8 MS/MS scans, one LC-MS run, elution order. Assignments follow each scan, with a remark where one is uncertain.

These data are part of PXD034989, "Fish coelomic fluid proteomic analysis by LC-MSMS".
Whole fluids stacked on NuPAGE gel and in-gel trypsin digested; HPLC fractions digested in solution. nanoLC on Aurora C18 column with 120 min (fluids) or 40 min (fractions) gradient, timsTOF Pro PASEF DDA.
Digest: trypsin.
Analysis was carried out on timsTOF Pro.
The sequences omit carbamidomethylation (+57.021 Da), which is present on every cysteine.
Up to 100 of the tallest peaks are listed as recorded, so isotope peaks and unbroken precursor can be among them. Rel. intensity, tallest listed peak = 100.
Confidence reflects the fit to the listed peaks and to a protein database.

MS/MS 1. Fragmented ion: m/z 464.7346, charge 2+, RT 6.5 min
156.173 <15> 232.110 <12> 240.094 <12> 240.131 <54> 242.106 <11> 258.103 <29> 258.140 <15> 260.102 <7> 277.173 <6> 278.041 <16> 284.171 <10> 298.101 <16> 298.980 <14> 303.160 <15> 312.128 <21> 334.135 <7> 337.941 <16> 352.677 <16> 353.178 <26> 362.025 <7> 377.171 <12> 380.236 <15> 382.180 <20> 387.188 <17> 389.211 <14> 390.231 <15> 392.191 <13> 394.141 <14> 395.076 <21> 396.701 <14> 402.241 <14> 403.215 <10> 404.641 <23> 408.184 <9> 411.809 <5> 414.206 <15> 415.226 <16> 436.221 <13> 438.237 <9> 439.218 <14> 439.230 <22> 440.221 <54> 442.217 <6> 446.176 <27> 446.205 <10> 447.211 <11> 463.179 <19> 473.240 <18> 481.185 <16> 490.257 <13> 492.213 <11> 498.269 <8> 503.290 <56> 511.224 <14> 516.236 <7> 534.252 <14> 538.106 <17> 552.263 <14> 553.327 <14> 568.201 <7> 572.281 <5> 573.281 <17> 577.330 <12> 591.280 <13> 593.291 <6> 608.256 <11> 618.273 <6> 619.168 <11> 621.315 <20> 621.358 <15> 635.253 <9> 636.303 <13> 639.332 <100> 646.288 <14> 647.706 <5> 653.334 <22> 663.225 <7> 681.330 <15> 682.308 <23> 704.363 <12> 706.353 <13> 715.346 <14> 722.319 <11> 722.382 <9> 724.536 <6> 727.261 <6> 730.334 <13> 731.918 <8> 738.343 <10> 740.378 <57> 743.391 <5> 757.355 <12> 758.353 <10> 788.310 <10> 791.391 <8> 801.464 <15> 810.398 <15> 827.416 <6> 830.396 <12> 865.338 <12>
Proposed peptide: TSTSLYEK, 0.95
Theoretical neutral mass: 927.4549 Da
Precursor neutral mass: 927.455 Da
Fragment annotation: 439.218 (y3); 639.332 (y5); 740.378 (y6); 827.416 (y7); 414.206 (y7++); 377.171 (b4); 490.257 (b5); 258.140 (y2-H2O); 621.315 (y5-H2O); 722.382 (y6-H2O); 810.398 (y7-NH3)

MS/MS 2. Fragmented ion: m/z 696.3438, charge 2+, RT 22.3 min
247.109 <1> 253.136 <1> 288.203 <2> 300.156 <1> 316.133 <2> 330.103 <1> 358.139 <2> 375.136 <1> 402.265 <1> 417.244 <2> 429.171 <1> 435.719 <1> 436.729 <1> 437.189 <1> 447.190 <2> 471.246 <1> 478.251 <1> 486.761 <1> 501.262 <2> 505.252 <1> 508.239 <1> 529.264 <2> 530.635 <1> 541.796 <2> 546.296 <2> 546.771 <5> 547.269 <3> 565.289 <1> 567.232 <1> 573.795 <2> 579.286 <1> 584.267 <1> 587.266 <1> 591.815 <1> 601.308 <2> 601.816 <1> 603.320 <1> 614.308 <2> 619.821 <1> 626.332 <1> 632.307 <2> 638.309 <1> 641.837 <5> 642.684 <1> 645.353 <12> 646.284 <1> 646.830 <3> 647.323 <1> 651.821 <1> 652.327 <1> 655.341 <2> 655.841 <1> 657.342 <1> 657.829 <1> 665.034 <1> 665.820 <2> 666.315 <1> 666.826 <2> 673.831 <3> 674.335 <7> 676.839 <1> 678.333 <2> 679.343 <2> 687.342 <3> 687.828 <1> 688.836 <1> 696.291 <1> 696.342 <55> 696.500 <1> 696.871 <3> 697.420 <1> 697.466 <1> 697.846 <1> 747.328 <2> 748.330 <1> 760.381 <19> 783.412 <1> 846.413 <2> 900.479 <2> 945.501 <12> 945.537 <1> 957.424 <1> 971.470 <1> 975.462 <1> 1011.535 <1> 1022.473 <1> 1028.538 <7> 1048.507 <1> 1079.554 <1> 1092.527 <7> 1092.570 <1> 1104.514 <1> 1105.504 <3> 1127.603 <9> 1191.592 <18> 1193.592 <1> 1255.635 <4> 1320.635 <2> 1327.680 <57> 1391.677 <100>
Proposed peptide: SSLMQAEVEELR, 0.75
Precursor neutral mass: 1390.673 Da
Fragment annotation: 288.203 (y2); 417.244 (y3); 546.296 (y4); 645.353 (y5); 1104.514 (y9); 747.328 (b7); 846.413 (b8); 975.462 (b9); 529.264 (y4-NH3); 478.251 (y8-H2O++); 957.424 (b9-H2O); 687.342 (parent-H2O++); 687.828 (parent-NH3++); 696.342 (parent++); 1391.677 (parent); 748.330 (b7 isotope)

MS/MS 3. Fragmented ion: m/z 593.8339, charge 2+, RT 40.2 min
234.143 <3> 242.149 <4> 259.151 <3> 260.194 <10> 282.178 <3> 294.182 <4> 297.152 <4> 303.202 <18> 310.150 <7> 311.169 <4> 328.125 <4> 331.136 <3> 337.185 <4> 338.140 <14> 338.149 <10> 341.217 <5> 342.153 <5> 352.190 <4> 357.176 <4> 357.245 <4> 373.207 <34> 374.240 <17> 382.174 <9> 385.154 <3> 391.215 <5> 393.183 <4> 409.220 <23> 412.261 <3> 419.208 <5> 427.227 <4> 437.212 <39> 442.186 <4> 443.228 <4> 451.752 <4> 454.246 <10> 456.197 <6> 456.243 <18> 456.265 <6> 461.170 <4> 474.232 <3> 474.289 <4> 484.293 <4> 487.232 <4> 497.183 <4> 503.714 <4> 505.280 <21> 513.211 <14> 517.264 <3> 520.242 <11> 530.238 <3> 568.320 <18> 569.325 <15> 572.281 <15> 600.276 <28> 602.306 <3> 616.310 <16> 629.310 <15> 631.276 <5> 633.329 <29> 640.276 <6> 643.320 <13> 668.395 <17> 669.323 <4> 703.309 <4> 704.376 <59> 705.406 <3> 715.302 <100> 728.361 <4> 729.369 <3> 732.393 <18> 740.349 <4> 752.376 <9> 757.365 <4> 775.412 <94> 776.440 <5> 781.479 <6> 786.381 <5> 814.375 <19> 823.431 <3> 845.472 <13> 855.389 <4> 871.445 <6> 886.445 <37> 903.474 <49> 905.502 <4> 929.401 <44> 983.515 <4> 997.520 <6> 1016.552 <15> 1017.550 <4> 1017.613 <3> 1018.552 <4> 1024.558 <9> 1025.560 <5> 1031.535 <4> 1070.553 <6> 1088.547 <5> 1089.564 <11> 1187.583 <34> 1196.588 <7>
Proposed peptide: AVLQAAQMAGVK, 0.99
Theoretical neutral mass: 1185.6540 Da
Precursor neutral mass: 1185.653 Da
Fragment annotation: 303.202 (y3); 374.240 (y4); 505.280 (y5); 633.329 (y6); 704.376 (y7); 775.412 (y8); 903.474 (y9); 1016.552 (y10); 412.261 (b4); 616.310 (y6-NH3); 886.445 (y9-NH3); 341.217 (internal VLQ); 1017.550 (y10 isotope); 1018.552 (y10 2nd isotope)

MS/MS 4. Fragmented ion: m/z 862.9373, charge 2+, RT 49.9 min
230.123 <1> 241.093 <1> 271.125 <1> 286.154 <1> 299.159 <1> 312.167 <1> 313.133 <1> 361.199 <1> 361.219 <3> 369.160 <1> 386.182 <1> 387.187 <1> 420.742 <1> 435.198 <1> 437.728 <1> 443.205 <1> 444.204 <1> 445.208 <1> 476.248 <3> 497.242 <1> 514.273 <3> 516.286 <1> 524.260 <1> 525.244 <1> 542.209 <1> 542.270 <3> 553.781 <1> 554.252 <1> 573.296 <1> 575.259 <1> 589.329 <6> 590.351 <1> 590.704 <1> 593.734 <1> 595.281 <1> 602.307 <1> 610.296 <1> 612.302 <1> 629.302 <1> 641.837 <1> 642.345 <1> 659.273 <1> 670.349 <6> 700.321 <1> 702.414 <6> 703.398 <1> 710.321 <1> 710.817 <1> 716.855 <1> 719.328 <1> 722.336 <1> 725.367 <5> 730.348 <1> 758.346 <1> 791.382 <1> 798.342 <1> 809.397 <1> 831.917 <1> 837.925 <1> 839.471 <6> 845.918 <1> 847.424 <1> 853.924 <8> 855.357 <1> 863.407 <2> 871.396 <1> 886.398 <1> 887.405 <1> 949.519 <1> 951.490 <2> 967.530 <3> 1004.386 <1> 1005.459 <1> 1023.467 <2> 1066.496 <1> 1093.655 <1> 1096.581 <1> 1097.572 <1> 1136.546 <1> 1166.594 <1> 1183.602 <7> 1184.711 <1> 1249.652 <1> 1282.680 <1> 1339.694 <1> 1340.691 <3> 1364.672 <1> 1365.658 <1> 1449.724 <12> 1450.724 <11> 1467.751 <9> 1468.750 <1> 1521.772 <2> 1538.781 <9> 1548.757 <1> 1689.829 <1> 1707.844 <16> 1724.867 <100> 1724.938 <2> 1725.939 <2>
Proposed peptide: WAQGVSEQHIIDSVR, 0.99
Theoretical neutral mass: 1723.8642 Da
Precursor neutral mass: 1723.860 Da
Fragment annotation: 361.219 (y3); 476.248 (y4); 589.329 (y5); 702.414 (y6); 839.471 (y7); 967.530 (y8); 1096.581 (y9); 1183.602 (y10); 1282.680 (y11); 641.837 (y11++); 1339.694 (y12); 670.349 (y12++); 1467.751 (y13); 1538.781 (y14); 386.182 (b3); 443.205 (b4); 542.270 (b5); 629.302 (b6); 758.346 (b7); 886.398 (b8); 1023.467 (b9); 1136.546 (b10); 1364.672 (b12); 949.519 (y8-H2O); 1449.724 (y13-H2O); 725.367 (y13-H2O++); 1521.772 (y14-NH3); 369.160 (b3-NH3); 524.260 (b5-H2O); 525.244 (b5-NH3); 1005.459 (b9-H2O); 514.273 (a5); 730.348 (a7); 853.924 (parent-H2O++); 1724.867 (parent); 444.204 (b4 isotope); 887.405 (b8 isotope); 1450.724 (y13-H2O isotope); 1468.750 (y13 isotope)

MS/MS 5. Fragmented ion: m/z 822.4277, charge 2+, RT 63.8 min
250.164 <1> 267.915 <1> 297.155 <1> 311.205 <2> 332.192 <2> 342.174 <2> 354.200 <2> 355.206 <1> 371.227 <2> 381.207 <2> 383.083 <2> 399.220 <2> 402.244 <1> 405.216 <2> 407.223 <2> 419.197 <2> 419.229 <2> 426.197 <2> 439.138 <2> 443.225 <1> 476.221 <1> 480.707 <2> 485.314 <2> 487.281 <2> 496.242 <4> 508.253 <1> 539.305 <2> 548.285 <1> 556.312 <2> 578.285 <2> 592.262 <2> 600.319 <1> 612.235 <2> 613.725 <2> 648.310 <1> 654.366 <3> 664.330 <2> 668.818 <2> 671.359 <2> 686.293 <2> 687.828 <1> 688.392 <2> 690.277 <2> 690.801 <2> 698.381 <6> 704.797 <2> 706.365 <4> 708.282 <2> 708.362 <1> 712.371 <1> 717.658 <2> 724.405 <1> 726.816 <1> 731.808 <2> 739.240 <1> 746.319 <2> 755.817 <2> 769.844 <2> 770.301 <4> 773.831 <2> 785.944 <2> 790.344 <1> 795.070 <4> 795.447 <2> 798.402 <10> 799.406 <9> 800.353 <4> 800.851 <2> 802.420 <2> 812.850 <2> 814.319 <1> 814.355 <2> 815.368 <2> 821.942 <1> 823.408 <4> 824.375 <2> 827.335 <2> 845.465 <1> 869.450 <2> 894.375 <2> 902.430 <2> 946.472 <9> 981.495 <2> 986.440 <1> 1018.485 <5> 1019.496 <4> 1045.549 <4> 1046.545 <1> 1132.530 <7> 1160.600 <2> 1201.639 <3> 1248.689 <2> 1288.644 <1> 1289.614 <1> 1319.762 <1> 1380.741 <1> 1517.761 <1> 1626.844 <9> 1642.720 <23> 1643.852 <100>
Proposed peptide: KVEQNVFSFYLNR, 0.90
Theoretical neutral mass: 1642.8467 Da
Precursor neutral mass: 1642.841 Da
Fragment annotation: 402.244 (y3); 712.371 (y5); 946.472 (y7); 1045.549 (y8); 698.381 (b6); 548.285 (y4-NH3); 1643.852 (parent); 1046.545 (y8 isotope)

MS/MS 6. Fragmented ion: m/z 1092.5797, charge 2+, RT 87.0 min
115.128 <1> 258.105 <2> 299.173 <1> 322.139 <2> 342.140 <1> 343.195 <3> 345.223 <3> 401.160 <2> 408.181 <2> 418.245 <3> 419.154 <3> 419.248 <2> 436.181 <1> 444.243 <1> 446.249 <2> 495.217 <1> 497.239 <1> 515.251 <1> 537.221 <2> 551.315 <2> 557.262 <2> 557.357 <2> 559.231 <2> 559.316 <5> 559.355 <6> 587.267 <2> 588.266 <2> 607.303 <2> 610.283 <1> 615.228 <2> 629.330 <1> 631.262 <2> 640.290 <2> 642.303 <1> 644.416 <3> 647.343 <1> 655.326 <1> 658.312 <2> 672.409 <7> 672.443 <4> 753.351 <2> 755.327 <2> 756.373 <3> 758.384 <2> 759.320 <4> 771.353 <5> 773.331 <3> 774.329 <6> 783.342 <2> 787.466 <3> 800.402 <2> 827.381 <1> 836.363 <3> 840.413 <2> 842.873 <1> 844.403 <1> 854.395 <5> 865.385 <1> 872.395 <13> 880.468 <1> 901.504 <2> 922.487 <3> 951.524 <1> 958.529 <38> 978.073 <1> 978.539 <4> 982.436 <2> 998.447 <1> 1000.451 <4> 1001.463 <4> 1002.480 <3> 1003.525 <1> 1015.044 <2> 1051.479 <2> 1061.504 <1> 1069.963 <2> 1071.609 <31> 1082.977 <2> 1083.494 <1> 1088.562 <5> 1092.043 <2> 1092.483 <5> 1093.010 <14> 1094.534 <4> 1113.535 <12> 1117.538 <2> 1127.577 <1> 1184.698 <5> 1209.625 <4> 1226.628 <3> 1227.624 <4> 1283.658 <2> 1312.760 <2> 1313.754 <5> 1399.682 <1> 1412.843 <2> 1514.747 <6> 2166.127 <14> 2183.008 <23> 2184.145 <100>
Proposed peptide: GTAIEDADVQIIGNDITLVAR, 0.99
Theoretical neutral mass: 2183.1434 Da
Precursor neutral mass: 2183.145 Da
Fragment annotation: 345.223 (y3); 559.355 (y5); 672.443 (y6); 787.466 (y7); 901.504 (y8); 958.529 (y9); 1071.609 (y10); 1184.698 (y11); 1312.760 (y12); 343.195 (b4); 587.267 (b6); 658.312 (b7); 773.331 (b8); 872.395 (b9); 1000.451 (b10); 1113.535 (b11); 1226.628 (b12); 1283.658 (b13); 640.290 (b7-H2O); 755.327 (b8-H2O); 854.395 (b9-H2O); 982.436 (b10-H2O); 844.403 (a9); 2184.145 (parent); 588.266 (b6 isotope); 1001.463 (b10 isotope); 1227.624 (b12 isotope)

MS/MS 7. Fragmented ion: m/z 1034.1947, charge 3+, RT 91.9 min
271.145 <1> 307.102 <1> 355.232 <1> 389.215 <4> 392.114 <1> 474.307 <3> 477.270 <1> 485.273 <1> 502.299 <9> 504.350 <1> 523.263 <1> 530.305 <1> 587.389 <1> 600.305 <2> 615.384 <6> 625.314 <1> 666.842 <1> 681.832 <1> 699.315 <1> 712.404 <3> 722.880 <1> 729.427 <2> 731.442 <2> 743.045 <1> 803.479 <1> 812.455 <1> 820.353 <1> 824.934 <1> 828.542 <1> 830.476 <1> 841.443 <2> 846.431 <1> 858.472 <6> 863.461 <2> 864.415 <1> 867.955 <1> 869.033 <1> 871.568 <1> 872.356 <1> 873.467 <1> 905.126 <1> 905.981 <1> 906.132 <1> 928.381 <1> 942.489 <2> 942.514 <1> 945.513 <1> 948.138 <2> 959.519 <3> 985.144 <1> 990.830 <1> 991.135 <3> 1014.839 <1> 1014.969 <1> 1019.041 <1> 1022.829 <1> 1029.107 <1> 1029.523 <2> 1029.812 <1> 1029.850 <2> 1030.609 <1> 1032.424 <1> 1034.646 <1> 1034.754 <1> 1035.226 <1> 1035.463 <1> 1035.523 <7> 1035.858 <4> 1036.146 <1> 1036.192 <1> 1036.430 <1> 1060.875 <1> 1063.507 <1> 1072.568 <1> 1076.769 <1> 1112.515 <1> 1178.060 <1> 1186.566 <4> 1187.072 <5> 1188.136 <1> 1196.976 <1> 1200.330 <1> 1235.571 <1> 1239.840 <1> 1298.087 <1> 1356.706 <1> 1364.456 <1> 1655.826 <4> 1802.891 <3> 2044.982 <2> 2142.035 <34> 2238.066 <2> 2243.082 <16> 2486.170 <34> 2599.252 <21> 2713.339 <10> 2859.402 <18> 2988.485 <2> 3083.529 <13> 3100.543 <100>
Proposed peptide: LQFLLNETPQNFPDIMHQAPLYDTVR, 0.90
Theoretical neutral mass: 3099.5488 Da
Precursor neutral mass: 3099.562 Da
Fragment annotation: 863.461 (y7); 600.305 (y10++); 1655.826 (y14); 1802.891 (y15); 2044.982 (y17); 2142.035 (y18); 2243.082 (y19); 1186.566 (y20++); 2486.170 (y21); 2599.252 (y22); 2859.402 (y24); 389.215 (b3); 502.299 (b4); 615.384 (b5); 729.427 (b6); 858.472 (b7); 959.519 (b8); 846.431 (y7-NH3); 523.263 (y9-NH3++); 1178.060 (y20-NH3++); 485.273 (b4-NH3); 712.404 (b6-NH3); 841.443 (b7-NH3); 942.489 (b8-NH3); 474.307 (a4); 587.389 (a5); 830.476 (a7); 3100.543 (parent); 1187.072 (y20++ isotope)

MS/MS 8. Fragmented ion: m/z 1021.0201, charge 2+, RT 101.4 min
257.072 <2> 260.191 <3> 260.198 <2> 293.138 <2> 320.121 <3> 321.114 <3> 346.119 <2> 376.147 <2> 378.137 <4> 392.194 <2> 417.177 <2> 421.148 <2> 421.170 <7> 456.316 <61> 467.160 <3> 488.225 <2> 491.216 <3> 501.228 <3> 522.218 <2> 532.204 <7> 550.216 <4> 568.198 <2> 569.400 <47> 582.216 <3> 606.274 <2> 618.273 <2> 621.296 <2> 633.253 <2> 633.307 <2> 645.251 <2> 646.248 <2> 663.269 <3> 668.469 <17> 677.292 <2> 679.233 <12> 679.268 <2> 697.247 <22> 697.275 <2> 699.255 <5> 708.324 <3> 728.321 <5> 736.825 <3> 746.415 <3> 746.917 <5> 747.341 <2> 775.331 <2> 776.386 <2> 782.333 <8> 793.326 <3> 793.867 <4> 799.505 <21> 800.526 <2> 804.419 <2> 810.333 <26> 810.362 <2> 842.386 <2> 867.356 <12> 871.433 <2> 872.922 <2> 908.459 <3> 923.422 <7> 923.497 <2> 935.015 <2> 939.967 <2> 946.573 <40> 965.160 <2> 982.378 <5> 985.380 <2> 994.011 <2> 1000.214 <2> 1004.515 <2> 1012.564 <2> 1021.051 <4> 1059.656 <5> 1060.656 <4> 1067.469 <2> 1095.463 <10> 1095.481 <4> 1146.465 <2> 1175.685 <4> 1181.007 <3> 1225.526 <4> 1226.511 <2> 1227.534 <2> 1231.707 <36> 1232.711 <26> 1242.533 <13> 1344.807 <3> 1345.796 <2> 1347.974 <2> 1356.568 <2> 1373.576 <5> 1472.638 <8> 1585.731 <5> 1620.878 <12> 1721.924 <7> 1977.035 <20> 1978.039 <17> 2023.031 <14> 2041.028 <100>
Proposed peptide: DGFTEM(+15.99)LGDLFMVLPVIK, 0.99
Theoretical neutral mass: 2040.0312 Da
Precursor neutral mass: 2040.026 Da
Fragment annotation: 260.198 (y2); 456.316 (y4); 569.400 (y5); 668.469 (y6); 799.505 (y7); 946.573 (y8); 1059.656 (y9); 1231.707 (y11); 1344.807 (y12); 746.415 (y13++); 1620.878 (y14); 1721.924 (y15); 935.015 (y16++); 320.121 (b3); 421.170 (b4); 550.216 (b5); 697.247 (b6); 810.333 (b7); 867.356 (b8); 982.378 (b9); 1095.463 (b10); 1242.533 (b11); 1373.576 (b12); 1472.638 (b13); 1585.731 (b14); 532.204 (b5-H2O); 633.253 (b6-CH4SO); 679.233 (b6-H2O); 522.218 (a5); 782.333 (a7); 1067.469 (a10); 2041.028 (parent); 491.216 (internal TEM(+15.99)L); 746.917 (y13++ isotope); 1060.656 (y9 isotope); 1232.711 (y11 isotope)